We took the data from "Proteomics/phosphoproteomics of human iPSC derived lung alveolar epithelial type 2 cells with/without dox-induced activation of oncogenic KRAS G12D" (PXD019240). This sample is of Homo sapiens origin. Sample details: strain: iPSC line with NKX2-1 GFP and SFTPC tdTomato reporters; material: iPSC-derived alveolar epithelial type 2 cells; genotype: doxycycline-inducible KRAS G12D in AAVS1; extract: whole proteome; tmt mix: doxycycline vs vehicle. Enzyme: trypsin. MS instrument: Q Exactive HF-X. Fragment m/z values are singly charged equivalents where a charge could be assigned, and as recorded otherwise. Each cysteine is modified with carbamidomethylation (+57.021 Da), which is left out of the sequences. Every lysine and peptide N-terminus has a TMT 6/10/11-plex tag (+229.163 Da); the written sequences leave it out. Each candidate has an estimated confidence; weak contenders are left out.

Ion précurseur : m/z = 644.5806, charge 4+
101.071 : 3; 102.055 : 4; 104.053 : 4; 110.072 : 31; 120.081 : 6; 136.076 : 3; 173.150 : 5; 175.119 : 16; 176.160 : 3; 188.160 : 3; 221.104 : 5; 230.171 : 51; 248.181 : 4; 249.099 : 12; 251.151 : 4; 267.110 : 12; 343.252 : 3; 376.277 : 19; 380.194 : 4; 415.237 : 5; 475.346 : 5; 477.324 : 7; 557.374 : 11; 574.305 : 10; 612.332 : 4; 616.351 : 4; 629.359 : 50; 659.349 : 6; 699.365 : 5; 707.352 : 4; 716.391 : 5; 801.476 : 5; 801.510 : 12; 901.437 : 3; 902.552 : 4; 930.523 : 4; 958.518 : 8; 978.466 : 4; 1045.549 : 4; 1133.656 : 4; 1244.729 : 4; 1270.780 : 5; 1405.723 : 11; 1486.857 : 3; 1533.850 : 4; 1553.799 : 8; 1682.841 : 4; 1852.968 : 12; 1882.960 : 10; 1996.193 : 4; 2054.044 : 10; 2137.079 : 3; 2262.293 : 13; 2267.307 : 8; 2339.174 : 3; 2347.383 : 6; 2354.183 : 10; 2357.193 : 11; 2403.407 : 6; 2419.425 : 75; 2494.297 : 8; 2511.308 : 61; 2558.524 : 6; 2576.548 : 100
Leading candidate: RQDSLESM(+15.99)KFGDSNTVMR - 50%; else RQDSLESMKFGDSNTVM(+15.99)R - 35%
Too few site-determining ions to place the modification firmly.
Source protein: Desmoplakin (DSP, P15924)
Organism: Homo sapiens
Neutral mass: 2574.293 Da
Annotation, taking the likeliest candidate: 101.071 (imm Q) | 102.055 (imm E) | 104.053 (imm M) | 120.081 (imm F) | 175.119 (y1) | 230.171 (whole tag) | 415.237 (b5 2+) | 612.332 (b3-NH3) | 629.359 (b3) | 699.365 (b4-NH3) | 707.352 (y6) | 716.391 (b4) | 930.523 (a6) | 958.518 (b6) | 1045.549 (b7) | 1553.799 (y12-CH4SO) | 1682.841 (y13-CH4SO) | 1882.960 (y15-CH4SO)